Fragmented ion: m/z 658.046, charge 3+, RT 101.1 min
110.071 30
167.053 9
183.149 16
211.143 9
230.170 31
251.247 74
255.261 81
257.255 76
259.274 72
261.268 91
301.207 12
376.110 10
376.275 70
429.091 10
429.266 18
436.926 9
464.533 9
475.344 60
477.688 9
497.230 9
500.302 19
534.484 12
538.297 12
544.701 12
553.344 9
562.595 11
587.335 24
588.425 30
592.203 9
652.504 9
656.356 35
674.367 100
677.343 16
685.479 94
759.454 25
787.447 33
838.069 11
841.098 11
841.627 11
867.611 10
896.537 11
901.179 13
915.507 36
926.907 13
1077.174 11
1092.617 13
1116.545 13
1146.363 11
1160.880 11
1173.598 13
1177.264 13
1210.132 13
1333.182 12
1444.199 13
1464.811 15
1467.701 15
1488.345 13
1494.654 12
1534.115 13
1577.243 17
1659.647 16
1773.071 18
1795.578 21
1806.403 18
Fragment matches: {"674.367": "b5", "685.479": "y4", "376.275": "y1", "475.344": "y2", "915.507": "b7", "656.356": "b5-H2O", "787.447": "b6", "230.170": "intact tag", "588.425": "y3", "759.454": "a6", "587.335": "b4", "500.302": "b3", "429.266": "b2", "1173.598": "b11", "301.207": "b1"}
Top candidate: [+229.1629]-AQASSLQGGGSNPLVK[+229.1629] (almost certain)
PTMs: a TMT 6/10/11-plex tag on the N-terminus and a TMT 6/10/11-plex tag on K16
Theoretical neutral mass: 1971.1155 Da
Intensity explained: 39%
Bond coverage: 12 of 15
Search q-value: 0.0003
Taxon: Mytilus galloprovincialis

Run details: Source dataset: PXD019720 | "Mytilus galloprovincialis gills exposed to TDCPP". The sample under study is from Mytilus galloprovincialis. Experimental condition: run type: fraction series; material: gills; mixed conditions: control, solvent control (acetone) and TDCPP 10 µg/L at 7 and 28 days; extract: high pH reversed-phase peptide fraction; fraction: fraction 6. Proteolytic enzyme: trypsin. MS used: LTQ Orbitrap Elite.